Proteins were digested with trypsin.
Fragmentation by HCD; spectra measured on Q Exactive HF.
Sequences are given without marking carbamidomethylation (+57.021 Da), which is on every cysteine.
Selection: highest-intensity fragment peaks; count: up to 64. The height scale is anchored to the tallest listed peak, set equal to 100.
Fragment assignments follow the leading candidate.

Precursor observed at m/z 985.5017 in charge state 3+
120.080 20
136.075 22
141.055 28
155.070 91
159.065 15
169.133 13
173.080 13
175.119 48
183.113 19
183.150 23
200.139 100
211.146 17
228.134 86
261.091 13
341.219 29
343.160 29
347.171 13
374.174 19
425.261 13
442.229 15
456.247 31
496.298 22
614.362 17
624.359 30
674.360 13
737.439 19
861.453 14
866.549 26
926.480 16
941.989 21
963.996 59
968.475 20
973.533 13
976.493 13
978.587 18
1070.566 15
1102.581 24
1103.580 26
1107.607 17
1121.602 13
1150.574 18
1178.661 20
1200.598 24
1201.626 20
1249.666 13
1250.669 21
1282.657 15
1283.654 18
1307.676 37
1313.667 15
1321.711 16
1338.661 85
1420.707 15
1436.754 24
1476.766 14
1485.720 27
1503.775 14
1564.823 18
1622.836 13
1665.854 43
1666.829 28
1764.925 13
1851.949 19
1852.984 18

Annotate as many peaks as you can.
y1 +R at 175.119, y3 +LH at 425.261, y4 +A at 496.298, y5 +Q at 624.359, y6 +L at 737.439, y8 +QL at 978.587, y10 +AE at 1178.661, y12 +EE at 1436.754, y13 +Q at 1564.823, y14 +T at 1665.854, y15 +V at 1764.925, y16 +S at 1851.949, y16++ at 926.480, y21++ at 1200.598, y25++ at 1420.707, b2 +NL at 228.134, b3 +L at 341.219, b4 +D at 456.247, a2 at 200.139, int(AEQL) at 442.229

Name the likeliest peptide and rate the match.
- NLLDVTCSSLSVTQEEAEQLLQALHR	firm

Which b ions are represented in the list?
b2, b3 and b4.

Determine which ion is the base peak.
Identity of m/z 200.139: a2 - the first 2 residues (NL), charge 1+, minus CO.

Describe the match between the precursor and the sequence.
Calculated m/z 985.5011 implies an error of +0.6 ppm.